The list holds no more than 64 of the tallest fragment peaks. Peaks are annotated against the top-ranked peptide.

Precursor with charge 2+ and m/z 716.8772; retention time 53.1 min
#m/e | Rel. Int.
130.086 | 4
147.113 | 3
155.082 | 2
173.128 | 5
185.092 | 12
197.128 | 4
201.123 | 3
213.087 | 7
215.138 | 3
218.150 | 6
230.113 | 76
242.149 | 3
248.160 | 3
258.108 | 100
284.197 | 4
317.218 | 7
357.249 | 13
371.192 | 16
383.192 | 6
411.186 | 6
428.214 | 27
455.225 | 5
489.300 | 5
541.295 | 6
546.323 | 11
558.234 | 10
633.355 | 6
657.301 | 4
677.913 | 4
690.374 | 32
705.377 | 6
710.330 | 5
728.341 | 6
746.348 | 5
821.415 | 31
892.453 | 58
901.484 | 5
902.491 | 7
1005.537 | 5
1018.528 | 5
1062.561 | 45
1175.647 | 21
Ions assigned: 147.113 (y1 +K), 218.150 (y2 +A), 317.218 (y3 +V), 489.300 (y5 +TA), 546.323 (y6 +G), 633.355 (y7 +S), 690.374 (y8 +G), 821.415 (y9 +M), 892.453 (y10 +A), 1005.537 (y11 +I), 1062.561 (y12 +G), 1175.647 (y13 +I), 258.108 (b2 +(cam)-AE), 371.192 (b3 +I), 428.214 (b4 +G), 541.295 (b5 +I), 130.086 (y1-NH3), 201.123 (y2-NH3), 230.113 (a2), 242.149 (internal-GIA), 284.197 (internal-IGI)
Assignment: (cam)-AEIGIAMGSGTAVAK - low / AE(cam)IGIAMGSGTAVAK - very low

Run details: Species sampled: Mus musculus. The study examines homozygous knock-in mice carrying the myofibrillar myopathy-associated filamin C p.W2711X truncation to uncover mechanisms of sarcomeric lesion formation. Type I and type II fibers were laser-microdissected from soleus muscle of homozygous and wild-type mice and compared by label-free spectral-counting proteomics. The protease used was trypsin. Mass spectrometer: Q Exactive.